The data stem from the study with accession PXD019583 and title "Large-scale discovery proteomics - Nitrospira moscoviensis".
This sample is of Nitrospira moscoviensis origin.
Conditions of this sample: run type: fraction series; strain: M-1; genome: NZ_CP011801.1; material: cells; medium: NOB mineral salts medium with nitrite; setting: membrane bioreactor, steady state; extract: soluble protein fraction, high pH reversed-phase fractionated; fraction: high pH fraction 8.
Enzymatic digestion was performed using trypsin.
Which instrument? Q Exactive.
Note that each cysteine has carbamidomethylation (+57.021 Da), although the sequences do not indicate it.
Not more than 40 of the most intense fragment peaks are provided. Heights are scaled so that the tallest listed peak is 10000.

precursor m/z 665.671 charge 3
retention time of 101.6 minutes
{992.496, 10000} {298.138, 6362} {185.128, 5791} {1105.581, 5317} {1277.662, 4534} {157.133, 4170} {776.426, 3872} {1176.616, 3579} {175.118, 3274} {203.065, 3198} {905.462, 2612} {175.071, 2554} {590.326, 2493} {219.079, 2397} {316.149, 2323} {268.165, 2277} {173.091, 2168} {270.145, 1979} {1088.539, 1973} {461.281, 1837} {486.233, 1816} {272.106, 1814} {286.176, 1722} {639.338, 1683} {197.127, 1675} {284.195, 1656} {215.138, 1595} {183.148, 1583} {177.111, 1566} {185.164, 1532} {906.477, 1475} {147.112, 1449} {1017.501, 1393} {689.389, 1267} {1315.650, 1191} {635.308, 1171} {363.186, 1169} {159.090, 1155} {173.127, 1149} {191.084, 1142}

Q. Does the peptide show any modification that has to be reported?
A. No, there is none to report.

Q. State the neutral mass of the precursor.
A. 1993.991 Da, where the mass equals 3 times (m/z − 1.00728).

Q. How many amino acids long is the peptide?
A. Its length is 19 residues.

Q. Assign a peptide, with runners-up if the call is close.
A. DSLASMITALSESVESAKR - 0.99

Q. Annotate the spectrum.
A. 175.12 is y1, 461.28 is y4, 590.33 is y5, 689.39 is y6, 776.43 is y7, 905.46 is y8, 992.50 is y9, 1105.58 is y10, 1176.62 is y11, 1277.66 is y12, 639.34 is y12²⁺, 203.07 is b2, 316.15 is b3, 298.14 is b3-H2O, 175.07 is a2, 157.13 is LA-CO internal, 173.09 is TA internal, 185.13 is LA internal, 191.08 is SM-CO internal, 197.13 is IT-H2O internal, 215.14 is IT internal, 219.08 is SM internal, 268.17 is ITA-H2O internal, 286.18 is ITA internal

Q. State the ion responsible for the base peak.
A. The peak at m/z 992.496 is the ion y9, which here means the last 9 residues (SESVESAKR), charge 1+.

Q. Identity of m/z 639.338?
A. The peak at m/z 639.338 comes from y12²⁺, that is, the last 12 residues (TALSESVESAKR), charge 2+.

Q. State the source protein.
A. Putative membrane protein (NITMOv2_3347, A0A0K2GFV9), residues 551 to 569.

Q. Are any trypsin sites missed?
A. 1 in total, after K18.